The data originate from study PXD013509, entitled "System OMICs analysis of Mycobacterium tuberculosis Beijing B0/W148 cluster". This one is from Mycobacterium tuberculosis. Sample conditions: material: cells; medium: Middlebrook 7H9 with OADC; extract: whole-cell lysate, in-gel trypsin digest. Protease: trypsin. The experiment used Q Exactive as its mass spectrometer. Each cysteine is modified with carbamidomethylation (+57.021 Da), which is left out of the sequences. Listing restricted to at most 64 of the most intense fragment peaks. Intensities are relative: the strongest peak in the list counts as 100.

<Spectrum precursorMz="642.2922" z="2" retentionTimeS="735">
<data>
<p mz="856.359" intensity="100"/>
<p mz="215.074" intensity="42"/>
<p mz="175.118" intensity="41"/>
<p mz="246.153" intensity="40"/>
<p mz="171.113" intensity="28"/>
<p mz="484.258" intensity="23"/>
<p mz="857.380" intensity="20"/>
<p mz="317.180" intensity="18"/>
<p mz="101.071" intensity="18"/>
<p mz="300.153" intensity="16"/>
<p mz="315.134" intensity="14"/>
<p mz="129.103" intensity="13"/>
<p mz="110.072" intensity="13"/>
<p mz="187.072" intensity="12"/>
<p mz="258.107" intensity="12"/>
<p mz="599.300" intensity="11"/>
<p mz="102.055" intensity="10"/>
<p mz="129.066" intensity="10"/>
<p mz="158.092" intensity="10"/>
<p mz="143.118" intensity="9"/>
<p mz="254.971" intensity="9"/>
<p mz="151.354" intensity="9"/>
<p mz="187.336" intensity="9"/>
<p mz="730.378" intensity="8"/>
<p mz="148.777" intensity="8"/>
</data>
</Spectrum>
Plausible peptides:
- LGEQPCDHTAR (prob. 99%)
Error: -2.0 ppm
Organism: Mycobacterium tuberculosis
Peaks accounted for: y1 (175.12) | y2 (246.15) | y4 (484.26) | y5 (599.30) | y7 (856.36) | b2 (171.11) | b3 (300.15) | y1-NH3 (158.09) | a2 (143.12) | int(GE) (187.07) | int(EQ) (258.11) | imm. Q (101.07) | imm. E (102.06) | imm. H (110.07)